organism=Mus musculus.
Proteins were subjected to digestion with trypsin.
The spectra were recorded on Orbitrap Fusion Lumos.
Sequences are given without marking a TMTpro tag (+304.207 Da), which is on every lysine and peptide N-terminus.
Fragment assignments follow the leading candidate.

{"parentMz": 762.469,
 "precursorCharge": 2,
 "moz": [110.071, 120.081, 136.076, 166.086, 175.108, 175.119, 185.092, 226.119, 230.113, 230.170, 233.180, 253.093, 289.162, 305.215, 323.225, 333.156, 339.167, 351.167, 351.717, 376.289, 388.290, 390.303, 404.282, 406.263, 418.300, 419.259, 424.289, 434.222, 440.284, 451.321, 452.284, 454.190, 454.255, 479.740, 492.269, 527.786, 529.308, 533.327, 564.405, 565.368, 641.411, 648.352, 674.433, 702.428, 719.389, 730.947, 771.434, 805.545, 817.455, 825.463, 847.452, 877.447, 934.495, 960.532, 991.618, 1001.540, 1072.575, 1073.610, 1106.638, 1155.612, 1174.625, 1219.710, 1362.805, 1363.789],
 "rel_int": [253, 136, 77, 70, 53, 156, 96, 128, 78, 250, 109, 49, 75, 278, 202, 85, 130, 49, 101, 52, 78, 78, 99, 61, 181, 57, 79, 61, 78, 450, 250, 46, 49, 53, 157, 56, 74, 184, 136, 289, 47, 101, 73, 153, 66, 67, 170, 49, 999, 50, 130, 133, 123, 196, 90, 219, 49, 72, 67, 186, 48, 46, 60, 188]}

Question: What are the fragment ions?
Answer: y1 451.321, y2 564.405, y4 805.545, y6 991.618, y7 1106.638, b1 418.300, b2 533.327, b4 719.389, b5 847.452, b6 960.532, b7 1073.610, a1 390.303, whole tag 305.215

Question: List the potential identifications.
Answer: IDGEQLLK
Confidence: firm, 99%